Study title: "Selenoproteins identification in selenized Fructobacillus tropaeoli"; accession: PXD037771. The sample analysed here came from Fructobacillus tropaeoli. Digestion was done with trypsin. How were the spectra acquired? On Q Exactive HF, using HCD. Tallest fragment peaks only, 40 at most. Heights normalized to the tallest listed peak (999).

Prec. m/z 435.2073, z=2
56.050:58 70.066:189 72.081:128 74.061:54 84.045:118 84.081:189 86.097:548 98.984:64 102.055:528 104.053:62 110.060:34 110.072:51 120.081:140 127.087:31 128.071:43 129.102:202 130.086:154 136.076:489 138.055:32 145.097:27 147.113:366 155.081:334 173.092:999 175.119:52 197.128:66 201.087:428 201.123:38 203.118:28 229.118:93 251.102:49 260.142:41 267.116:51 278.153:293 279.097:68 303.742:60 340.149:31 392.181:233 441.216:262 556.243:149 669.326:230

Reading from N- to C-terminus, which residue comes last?
Lysine, K.

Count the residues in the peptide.
7 residues.

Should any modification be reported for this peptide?
No, none to report.

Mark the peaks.
* 147.113 = y1
* 278.153 = y2
* 441.216 = y3
* 556.243 = y4
* 669.326 = y5
* 201.087 = b2
* 129.102 = y1-18
* 130.086 = y1-17
* 260.142 = y2-18
* 173.092 = a2
* 201.123 = int. LD-28
* 229.118 = int. LD
* 251.102 = int. DY-28
* 279.097 = int. DY
* 392.181 = int. LDY
* 84.045 = immonium E-18
* 84.081 = immonium K-17
* 86.097 = immonium L/I
* 102.055 = immonium E
* 104.053 = immonium M
* 136.076 = immonium Y

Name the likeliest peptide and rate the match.
AELDYMK
How sure: 99%
Alternative assignments: none

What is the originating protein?
Aminotransferase (R53137_KAKDMLNK_00131, A0ABN9YIY4), residues 287 to 293; number of other genes with the same peptide: 1.

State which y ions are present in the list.
y1, y2, y3, y4 and y5.

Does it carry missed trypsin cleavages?
Zero missed sites.

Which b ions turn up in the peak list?
b2.